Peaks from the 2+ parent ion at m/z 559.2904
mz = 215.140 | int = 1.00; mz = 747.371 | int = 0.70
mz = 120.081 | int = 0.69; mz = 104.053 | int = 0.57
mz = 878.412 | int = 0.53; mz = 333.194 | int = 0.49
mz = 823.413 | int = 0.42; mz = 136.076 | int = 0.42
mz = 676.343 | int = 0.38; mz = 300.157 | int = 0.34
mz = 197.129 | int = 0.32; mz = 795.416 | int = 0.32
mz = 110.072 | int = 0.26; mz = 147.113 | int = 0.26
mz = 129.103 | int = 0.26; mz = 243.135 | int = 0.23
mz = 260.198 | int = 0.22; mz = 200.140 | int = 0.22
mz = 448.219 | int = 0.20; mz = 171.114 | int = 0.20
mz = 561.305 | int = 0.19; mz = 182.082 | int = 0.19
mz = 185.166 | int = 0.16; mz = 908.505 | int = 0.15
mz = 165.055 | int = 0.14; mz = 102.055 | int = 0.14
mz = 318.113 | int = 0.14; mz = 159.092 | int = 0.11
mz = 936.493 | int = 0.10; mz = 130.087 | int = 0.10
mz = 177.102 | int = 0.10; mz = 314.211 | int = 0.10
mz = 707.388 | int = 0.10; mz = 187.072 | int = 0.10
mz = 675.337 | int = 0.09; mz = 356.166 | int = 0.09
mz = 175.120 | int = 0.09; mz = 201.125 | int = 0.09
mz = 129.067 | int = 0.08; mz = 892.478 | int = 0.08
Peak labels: y(1) = 182.08, b(6) = 676.34, b(7) = 823.41, b(8) = 936.49, a(7) = 795.42, a(8) = 908.51, immonium F = 120.08, immonium Y = 136.08
Candidate: RPTSAYFLY
Reliability: 35%
Precursor neutral mass: 1116.566 Da

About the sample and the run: The biological material was derived from Saccharomyces cerevisiae. The study screens AMPylated (and phosphorylated) proteins in yeast mitochondria from wild-type cells and cells lacking the SelO-family AMPylase Fmp40. Percoll-purified mitochondria from both strains were analysed label-free, alongside Trx3-myc pull-downs from both backgrounds. A role for Atp16 serine 29 modification in ATP synthase coupling was then tested with point mutants. Conditions of this sample: material: mitochondria; genotype: fmp40 deletion; method: Orbitrap Exploris 480, DDA positive mode. The enzyme used for digestion was trypsin. Ion dissociation was performed by HCD.